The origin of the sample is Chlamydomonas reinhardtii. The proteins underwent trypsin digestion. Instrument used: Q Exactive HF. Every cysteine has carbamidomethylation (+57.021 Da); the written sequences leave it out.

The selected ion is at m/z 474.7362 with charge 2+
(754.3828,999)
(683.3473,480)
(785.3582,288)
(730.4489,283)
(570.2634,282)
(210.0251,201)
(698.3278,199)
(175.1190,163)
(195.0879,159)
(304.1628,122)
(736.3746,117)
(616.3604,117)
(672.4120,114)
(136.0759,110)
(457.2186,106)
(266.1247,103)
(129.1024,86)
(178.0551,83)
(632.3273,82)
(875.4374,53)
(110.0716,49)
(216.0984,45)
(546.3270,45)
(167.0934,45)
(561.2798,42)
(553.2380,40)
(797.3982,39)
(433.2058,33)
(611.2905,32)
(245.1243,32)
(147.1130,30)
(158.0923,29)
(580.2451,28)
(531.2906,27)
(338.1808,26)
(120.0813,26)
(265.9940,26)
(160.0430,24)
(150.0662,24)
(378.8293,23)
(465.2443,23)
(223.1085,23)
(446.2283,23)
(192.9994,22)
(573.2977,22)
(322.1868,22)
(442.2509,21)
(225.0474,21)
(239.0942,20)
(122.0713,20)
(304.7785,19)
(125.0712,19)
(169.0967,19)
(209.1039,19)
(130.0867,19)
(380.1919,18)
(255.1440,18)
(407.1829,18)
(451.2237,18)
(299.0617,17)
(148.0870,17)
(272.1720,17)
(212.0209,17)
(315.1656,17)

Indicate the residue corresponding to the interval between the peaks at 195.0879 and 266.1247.
It works out to 71.0368, which fits alanine (A) (residue mass 71.0371).

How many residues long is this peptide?
8 residues long.

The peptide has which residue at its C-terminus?
Arginine, symbol R.

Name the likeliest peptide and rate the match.
1. GHALHEER (99%)

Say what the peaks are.
immonium H	110.07
y1-NH3	158.09
a2	167.09
y1	175.12
b2	195.09
internal HA	209.10
b3	266.12
y2	304.16
internal HAL	322.19
internal LHE	380.19
y3	433.21
y7++	446.23
y4-NH3	553.24
y4	570.26
y5	683.35
y6-H2O	736.37
y6	754.38

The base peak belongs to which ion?
The signal at m/z 754.3828 is annotated y6: the last 6 residues (ALHEER), charge 1+.

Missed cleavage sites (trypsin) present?
No missed cleavages.

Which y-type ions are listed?
y1, y2, y3, y4, y5, y6 and y7.